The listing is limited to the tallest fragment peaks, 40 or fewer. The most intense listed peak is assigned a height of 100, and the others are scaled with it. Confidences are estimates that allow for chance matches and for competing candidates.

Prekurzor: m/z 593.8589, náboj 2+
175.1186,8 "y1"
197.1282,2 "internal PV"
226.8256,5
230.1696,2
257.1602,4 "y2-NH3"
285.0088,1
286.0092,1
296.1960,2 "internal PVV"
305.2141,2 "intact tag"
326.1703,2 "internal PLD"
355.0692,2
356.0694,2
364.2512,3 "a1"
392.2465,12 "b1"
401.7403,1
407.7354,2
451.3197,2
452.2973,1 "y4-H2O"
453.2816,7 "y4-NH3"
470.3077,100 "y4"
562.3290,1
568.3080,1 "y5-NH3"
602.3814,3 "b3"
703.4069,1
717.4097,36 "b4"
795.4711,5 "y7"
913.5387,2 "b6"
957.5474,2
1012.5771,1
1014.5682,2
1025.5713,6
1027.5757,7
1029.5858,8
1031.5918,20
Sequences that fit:
* (tmtpro)-SPLDPVVR 0.98
Calculated mass: 1185.7042 Da; Precursor error: -0.8 ppm; Explained intensity: 74%; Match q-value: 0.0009; Order not fixed by the main ion series: P2-L3, P5-V6

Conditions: Digested with trypsin. These spectra were measured on Orbitrap Fusion Lumos.